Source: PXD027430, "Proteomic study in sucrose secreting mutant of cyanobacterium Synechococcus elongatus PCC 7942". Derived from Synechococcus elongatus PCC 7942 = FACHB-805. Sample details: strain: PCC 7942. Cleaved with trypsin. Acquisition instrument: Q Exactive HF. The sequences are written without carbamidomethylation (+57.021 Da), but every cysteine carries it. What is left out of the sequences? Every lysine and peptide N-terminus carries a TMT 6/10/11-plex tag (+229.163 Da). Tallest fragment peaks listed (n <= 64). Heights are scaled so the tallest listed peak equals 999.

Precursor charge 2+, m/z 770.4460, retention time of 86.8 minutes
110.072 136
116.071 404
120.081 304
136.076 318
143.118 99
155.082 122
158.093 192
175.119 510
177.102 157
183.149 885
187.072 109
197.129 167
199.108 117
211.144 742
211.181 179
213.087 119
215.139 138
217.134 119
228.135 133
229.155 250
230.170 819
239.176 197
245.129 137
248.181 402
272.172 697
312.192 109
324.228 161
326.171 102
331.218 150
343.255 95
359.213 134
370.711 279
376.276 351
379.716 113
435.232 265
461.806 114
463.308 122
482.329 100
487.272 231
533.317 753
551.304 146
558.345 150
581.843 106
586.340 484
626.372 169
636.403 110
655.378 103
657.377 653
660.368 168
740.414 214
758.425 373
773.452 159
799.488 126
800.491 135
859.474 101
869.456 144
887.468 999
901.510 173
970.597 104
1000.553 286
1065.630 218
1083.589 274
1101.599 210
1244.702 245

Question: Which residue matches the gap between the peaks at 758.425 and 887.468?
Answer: Observed 129.043, residue mass 129.043, matched to glutamate (E).

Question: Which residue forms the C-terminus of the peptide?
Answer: The residue is proline (P).

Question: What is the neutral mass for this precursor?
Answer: 1538.877 Da [(m/z − 1.00728) × 2].

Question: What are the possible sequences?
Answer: EAGVATEITPILP
Match confidence: 0.99

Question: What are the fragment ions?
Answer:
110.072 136 ?
116.071 404 y1
120.081 304 ?
136.076 318 ?
143.118 99 ?
155.082 122 ?
158.093 192 ?
175.119 510 ?
177.102 157 ?
183.149 885 ?
187.072 109 ?
197.129 167 ?
199.108 117 ?
211.144 742 y2-H2O
211.181 179 ?
213.087 119 ?
215.139 138 ?
217.134 119 ?
228.135 133 internal AGV
229.155 250 y2
230.170 819 intact tag
239.176 197 ?
245.129 137 ?
248.181 402 ?
272.172 697 ?
312.192 109 internal ITP
324.228 161 y3-H2O
326.171 102 ?
331.218 150 a1
343.255 95 ?
359.213 134 b1
370.711 279 ?
376.276 351 ?
379.716 113 ?
435.232 265 ?
461.806 114 ?
463.308 122 ?
482.329 100 ?
487.272 231 b3
533.317 753 ?
551.304 146 ?
558.345 150 a4
581.843 106 ?
586.340 484 b4
626.372 169 ?
636.403 110 ?
655.378 103 ?
657.377 653 b5
660.368 168 ?
740.414 214 b6-H2O
758.425 373 b6
773.452 159 ?
799.488 126 ?
800.491 135 ?
859.474 101 a7
869.456 144 b7-H2O
887.468 999 b7
901.510 173 ?
970.597 104 ?
1000.553 286 b8
1065.630 218 ?
1083.589 274 b9-H2O
1101.599 210 b9
1244.702 245 ?

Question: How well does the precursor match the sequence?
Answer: Calculated m/z: 770.4452; error: +1.0 ppm.